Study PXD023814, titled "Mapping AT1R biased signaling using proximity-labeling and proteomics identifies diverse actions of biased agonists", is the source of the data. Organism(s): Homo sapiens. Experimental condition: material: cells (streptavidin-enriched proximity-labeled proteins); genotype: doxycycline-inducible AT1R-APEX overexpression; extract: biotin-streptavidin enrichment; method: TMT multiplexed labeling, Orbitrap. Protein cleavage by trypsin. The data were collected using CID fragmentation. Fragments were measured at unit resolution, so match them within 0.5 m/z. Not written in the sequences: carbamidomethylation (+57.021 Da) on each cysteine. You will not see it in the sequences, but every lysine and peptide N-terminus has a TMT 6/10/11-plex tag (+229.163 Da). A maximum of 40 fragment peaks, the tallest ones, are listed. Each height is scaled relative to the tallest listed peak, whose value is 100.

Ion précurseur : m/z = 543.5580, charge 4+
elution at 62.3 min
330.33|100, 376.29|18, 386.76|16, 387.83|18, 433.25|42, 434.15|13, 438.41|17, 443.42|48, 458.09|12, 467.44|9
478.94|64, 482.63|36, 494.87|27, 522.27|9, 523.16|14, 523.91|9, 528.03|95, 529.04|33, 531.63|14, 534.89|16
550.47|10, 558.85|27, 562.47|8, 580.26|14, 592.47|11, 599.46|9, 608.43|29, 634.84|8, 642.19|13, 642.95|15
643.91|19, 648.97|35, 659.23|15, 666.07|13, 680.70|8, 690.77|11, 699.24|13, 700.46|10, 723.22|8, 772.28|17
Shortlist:
* DAGEGLLAVQITDPEGK (near certain, 99%)
Formula: C89[13C]8H161N21[15N]2O32; Theoretical neutral mass: 2170.1887 Da; Intensity explained: 64%; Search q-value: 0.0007; Protein's organism: Homo sapiens
Peaks accounted for: 330.33 -> y4^2+ or b5^2+ | 376.29 -> y1 | 387.83 -> y5^2+ | 433.25 -> y2 | 434.15 -> y2 M+1 | 438.41 -> y6^2+ | 478.94 -> b8^2+ | 494.87 -> y7^2+ | 528.03 -> b9^2+ | 558.85 -> y8^2+ | 562.47 -> y3 | 592.47 -> b10^2+ | 608.43 -> y9^2+ | 634.84 -> y10-H2O^2+ | 643.91 -> y10^2+ | 648.97 -> b11^2+ | 659.23 -> y4 or b5 | 699.24 -> b12^2+ | 772.28 -> b6